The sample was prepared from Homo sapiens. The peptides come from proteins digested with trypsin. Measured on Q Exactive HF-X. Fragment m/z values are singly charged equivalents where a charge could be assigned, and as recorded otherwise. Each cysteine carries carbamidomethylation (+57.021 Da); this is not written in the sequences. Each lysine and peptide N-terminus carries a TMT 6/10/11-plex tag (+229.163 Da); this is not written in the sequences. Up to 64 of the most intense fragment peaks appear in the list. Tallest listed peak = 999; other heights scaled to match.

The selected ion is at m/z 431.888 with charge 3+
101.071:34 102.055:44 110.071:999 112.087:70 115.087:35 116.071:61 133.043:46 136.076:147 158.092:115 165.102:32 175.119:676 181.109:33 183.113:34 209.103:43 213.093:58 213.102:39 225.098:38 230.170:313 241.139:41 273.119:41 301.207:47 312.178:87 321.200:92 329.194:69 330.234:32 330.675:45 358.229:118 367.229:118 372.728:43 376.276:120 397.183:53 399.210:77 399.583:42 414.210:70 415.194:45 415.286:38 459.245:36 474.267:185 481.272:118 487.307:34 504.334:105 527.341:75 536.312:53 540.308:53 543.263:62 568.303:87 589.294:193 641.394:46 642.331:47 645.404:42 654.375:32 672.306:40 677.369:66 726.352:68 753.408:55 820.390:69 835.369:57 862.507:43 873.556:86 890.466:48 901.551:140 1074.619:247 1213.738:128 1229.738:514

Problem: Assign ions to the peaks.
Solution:
y1	175.119
y4	474.267
y5	589.294
y6	726.352
b1	367.229
b2	481.272
b2^2	241.139
b3	568.303
b5	820.390
y1-NH3	158.092
y2-NH3	273.119
a3	540.308
int SH	225.098
imm. H	110.071
imm. R-NH3	112.087
whole tag	230.170

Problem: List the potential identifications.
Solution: HNSHDALDR, 99%

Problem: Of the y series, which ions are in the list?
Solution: y1, y4, y5 and y6.